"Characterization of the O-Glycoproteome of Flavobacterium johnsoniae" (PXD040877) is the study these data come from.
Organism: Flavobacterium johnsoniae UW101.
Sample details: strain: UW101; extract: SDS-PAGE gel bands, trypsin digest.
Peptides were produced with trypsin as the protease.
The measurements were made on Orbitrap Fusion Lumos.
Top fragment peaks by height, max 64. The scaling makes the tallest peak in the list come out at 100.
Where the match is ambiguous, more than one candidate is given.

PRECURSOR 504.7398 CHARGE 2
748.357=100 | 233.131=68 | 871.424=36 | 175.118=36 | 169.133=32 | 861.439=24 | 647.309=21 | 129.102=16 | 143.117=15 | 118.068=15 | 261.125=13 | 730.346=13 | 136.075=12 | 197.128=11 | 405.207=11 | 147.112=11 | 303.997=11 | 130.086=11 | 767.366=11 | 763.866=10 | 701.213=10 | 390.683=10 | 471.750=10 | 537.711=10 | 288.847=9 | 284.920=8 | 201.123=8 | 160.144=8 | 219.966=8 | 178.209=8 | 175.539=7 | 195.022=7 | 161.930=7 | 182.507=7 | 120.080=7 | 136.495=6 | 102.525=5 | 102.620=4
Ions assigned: y1+ 175.118, b2-CH4SO+ 197.128, a2+ 233.131, b2+ 261.125, y3+ 405.207, y5+ 647.309, y6-H2O+ 730.346, y6+ 748.357, y7+ 861.439
First choice: M[Oxidation]ITNQTER
Probability correct: 99%
Chemical formula: C39H69N13O16S
Calculated monoisotopic mass: 1007.4706 Da
Precursor error: -5.5 ppm
Explained intensity: 48%
Protein match: DNA-directed RNA polymerase subunit beta (rpoB, A5FIJ3)
Organism: Flavobacterium johnsoniae
Stretches of unproven order: N4-Q5, T6-E7